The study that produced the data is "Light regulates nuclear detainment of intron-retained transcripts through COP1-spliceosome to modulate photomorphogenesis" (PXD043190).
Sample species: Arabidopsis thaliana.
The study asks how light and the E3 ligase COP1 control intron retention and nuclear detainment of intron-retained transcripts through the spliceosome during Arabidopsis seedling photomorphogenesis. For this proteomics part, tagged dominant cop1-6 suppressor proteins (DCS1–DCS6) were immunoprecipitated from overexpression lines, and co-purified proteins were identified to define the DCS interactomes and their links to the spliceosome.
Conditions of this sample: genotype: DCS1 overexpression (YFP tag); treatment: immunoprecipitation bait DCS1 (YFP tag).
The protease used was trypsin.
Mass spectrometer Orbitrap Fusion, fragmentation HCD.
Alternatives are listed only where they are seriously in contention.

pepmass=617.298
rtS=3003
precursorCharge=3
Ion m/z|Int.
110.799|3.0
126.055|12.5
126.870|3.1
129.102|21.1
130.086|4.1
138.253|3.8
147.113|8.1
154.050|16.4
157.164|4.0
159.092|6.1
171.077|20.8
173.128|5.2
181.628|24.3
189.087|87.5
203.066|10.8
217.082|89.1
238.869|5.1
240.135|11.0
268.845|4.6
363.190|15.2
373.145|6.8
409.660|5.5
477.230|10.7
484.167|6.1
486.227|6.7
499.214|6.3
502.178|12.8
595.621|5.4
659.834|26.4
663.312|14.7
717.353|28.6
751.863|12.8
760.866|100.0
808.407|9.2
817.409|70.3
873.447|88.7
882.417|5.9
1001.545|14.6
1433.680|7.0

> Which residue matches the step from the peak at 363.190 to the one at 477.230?
Observed difference: 114.040. Matching residue: asparagine (N). Residue mass: 114.043.

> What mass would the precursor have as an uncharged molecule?
The calculation (m/z − 1.00728) × 3 returns 1848.872 Da.

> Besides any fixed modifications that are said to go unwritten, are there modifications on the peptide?
No.

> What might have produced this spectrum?
SEISDSTEKPIWNSEK
How sure: 99%

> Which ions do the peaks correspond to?
y1 (147.113), y3 (363.190), y4 (477.230), y5 (663.312), y7 (873.447), y8 (1001.545), y11 2+ (659.834), y12 (1433.680), y12 2+ (717.353), y13 2+ (760.866), y14 2+ (817.409), b2 (217.082), y1-H2O (129.102), y1-NH3 (130.086), y13-H2O 2+ (751.863), y14-H2O 2+ (808.407), a2 (189.087), int SD (203.066), Imm-W (159.092)

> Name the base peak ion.
The identity of the m/z 760.866 peak is y13 2+: the last 13 residues (SDSTEKPIWNSEK), charge 2+.

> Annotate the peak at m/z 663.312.
m/z 663.312 is identified as y5, representing the last 5 residues (WNSEK), charge 1+.